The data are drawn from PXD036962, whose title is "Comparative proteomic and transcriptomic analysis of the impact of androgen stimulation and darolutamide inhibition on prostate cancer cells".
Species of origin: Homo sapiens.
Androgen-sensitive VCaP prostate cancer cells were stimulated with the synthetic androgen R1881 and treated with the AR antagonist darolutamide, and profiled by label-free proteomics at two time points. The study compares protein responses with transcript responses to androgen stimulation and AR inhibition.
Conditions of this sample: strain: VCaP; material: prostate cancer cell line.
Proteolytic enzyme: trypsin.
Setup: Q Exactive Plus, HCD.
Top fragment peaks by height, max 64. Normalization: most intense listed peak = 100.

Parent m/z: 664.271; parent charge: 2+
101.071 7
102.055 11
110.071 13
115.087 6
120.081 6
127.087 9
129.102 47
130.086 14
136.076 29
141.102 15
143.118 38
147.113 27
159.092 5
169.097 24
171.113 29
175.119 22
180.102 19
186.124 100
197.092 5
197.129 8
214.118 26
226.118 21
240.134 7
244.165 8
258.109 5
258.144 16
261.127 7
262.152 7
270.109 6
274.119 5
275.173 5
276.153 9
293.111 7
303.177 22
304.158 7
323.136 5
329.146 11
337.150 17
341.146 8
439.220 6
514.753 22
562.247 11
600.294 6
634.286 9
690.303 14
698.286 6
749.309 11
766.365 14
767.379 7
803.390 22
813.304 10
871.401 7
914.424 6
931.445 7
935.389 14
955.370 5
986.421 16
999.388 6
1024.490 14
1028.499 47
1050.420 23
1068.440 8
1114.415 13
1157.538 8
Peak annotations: imm. Q (101.071), imm. E (102.055), y1-H2O (129.102), y1-NH3 (130.086), y1 (147.113), imm. W (159.092), a2 (186.124), b2-NH3 (197.092), b2 (214.118), y2-NH3 (258.144), y2 (275.173), b3 (329.146), y5-CH4SO (634.286), y5 (698.286), y6-CH4SO (749.309), y6 (813.304), y7-CH4SO (935.389), y7 (999.388), y8-CH4SO (1050.420), y8 (1114.415)
Suggested sequence: NVDWDM(+15.99)M(+15.99)EQK - 99%
Mods: oxidation on M6 and oxidation on M7; Formula: C54H82N14O21S2; Intensity explained: 39%; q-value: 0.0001; Protein match: Protein kinase C iota type (PRKCI, P41743); Residues: 524-533; Protein's organism: Homo sapiens; Neutral mass: 1326.527 Da; Residues whose order the peaks leave open: N1-V2, M6-E8
Likely also present: AVEPQLQEEER (2+), giving b2 (171.113), y1 (175.119), y4 (562.247), y5 (690.303), y6 (803.390), y7 (931.445), b9 (1024.490), y8 (1028.499), y9 (1157.538)